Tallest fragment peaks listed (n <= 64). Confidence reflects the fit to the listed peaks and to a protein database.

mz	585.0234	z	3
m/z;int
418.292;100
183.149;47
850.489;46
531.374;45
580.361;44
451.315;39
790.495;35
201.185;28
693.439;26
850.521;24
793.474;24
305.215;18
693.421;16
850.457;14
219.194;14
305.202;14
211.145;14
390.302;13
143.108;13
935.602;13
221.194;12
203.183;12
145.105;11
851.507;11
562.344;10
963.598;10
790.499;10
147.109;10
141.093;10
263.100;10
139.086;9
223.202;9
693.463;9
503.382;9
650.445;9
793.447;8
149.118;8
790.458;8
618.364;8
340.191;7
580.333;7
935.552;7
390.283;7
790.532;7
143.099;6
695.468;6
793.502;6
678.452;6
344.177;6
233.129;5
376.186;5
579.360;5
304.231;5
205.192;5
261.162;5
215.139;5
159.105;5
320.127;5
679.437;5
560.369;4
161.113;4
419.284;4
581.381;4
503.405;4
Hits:
* (+304.21)-ILFDGIPLEK(+304.21) | almost certain, 99%
PTMs: an iTRAQ 8-plex tag on the N-terminus and an iTRAQ 8-plex tag on K10
Precursor error: -9.3 ppm
Explained intensity: 52%
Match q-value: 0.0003
Protein's organism: Felis catus
Observed mass: 1752.048 Da
Assigned peaks: 418.292 -> b(1) | 183.149 -> internal IP-CO | 850.489 -> b(5) | 531.374 -> b(2) | 580.361 -> y(2) | 451.315 -> y(1) | 693.439 -> y(3) | 793.474 -> b(4) | 211.145 -> internal IP | 390.302 -> a(1) | 562.344 -> y(2)-H2O | 963.598 -> b(6) | 790.499 -> y(4) | 263.100 -> internal FD | 503.382 -> a(2) | 650.445 -> a(3) | 678.452 -> b(3) | 376.186 -> internal LFD | 579.360 -> parent-NH3+++

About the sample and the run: The sample originates from Felis catus. Sample conditions: time: 7 days post-infection. The peptides result from digestion with trypsin. The measurements were made on TripleTOF 5600.